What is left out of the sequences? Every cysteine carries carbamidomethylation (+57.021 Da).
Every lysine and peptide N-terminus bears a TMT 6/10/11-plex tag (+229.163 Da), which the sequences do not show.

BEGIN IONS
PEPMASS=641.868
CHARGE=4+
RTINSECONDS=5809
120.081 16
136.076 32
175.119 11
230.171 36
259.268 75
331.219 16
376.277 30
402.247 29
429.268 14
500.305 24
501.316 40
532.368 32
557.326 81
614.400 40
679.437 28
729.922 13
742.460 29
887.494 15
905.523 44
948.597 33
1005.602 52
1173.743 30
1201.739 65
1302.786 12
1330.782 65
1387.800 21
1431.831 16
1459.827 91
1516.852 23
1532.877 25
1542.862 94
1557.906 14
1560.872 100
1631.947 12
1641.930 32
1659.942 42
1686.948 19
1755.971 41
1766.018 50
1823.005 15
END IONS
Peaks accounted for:
mz,ion
175.119,y(1)
402.247,y(4)
501.316,y(5)
614.400,y(6)
742.460,y(7)
905.523,y(8)
331.219,b(1)
948.597,b(4)
1201.739,b(7)
1330.782,b(8)
1459.827,b(9)
1560.872,b(10)
1659.942,b(11)
1823.005,b(12)
1542.862,b(10)-H2O
1641.930,b(11)-H2O
1173.743,a(7)
1302.786,a(8)
1431.831,a(9)
1532.877,a(10)
1631.947,a(11)
136.076,imm Y
230.171,tag ion
Candidate peptides:
  TPYKGPVEETVYQLVGGLR (99%)
Modifications: only the fixed ones
Chemical formula: C112[13C]8H192N26[15N]2O33
Intensity explained: 62%
Bonds covered: 12 of 18
Protein match: Inosine-5'-monophosphate dehydrogenase (guaB, P21879)
Observed mass: 2563.443 Da

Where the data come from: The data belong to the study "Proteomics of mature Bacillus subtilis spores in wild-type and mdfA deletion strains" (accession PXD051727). The sample comes from Bacillus subtilis PY79. Recorded for this sample: strain: PY79; material: mature spores; extract: high pH reversed-phase peptide fraction; fraction: 6. The digest was prepared with trypsin. Recorded on Orbitrap Fusion.